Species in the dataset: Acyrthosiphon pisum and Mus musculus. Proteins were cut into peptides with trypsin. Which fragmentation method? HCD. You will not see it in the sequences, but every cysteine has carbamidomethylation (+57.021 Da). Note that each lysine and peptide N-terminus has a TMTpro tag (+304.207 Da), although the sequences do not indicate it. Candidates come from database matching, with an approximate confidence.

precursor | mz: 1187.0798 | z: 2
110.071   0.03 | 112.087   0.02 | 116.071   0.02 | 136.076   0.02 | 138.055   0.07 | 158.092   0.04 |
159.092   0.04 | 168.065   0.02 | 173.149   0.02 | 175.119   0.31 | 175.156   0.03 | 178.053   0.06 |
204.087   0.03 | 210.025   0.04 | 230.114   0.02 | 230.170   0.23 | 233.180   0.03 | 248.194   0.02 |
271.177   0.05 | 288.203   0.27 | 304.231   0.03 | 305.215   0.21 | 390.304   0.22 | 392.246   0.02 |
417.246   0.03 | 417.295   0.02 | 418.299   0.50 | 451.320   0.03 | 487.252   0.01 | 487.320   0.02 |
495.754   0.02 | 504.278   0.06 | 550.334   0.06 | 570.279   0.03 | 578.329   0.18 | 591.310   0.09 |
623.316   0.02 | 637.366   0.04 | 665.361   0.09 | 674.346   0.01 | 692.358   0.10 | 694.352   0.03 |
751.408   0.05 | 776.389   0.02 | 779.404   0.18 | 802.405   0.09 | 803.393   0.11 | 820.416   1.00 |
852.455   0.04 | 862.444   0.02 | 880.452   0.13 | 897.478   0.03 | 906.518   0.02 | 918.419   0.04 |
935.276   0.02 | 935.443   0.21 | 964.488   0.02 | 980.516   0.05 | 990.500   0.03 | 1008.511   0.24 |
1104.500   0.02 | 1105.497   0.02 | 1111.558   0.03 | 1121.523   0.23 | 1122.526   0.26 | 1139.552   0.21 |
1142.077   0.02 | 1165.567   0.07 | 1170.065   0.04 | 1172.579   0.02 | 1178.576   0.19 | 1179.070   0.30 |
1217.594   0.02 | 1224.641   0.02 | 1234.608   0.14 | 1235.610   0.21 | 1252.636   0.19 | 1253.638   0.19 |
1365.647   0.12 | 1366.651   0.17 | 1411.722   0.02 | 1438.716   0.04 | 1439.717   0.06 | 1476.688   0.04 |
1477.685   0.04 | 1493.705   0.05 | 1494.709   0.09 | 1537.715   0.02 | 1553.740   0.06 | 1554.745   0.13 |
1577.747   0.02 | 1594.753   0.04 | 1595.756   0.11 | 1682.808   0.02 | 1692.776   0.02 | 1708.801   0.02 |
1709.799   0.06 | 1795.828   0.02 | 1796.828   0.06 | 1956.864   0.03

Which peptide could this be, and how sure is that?
* LCSNTQMLWDQTSSEIR: 99%

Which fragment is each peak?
{"y7": 820.42, "b1": 418.30, "y1": 175.12, "prec-NH3(2+) M+1": 1179.07, "y2": 288.20, "b7-NH3": 1122.53, "b6": 1008.51, "y9": 1121.52, "a1": 390.30, "b8-NH3": 1235.61, "b7": 1139.55, "tag ion": 305.22, "y8": 935.44, "b8 M+1": 1253.64, "prec-NH3(2+)": 1178.58, "b8": 1252.64, "b2": 578.33, "b4": 779.40, "y11 M+1": 1366.65, "y10": 1234.61, "b5": 880.45, "y11": 1365.65, "y7-NH3": 803.39, "y6": 692.36, "y12 M+1": 1494.71, "b3": 665.36, "y7-H2O": 802.41, "y5": 591.31, "a2": 550.33, "b10": 1553.74, "y4": 504.28, "b9 M+1": 1439.72, "y12": 1493.71, "a4": 751.41, "a6": 980.52, "y2-NH3": 271.18, "y12-NH3 M+1": 1477.69, "y13": 1594.75, "a5": 852.46, "y8-NH3": 918.42, "y1-NH3": 158.09, "a3": 637.37, "immonium W": 159.09, "b9": 1438.72, "y12-NH3": 1476.69, "b6-H2O": 990.50, "a7": 1111.56, "y3": 417.25, "b5-H2O": 862.44, "a8": 1224.64, "immonium R-NH3": 112.09, "y15": 1795.83, "internal TQ": 230.11, "y14": 1708.80, "y9-NH3 M+1": 1105.50, "y9-NH3": 1104.50, "y4-NH3": 487.25, "y6-H2O": 674.35}

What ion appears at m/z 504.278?
You are looking at y4 at m/z 504.278, which corresponds to the last 4 residues (SEIR), charge 1+.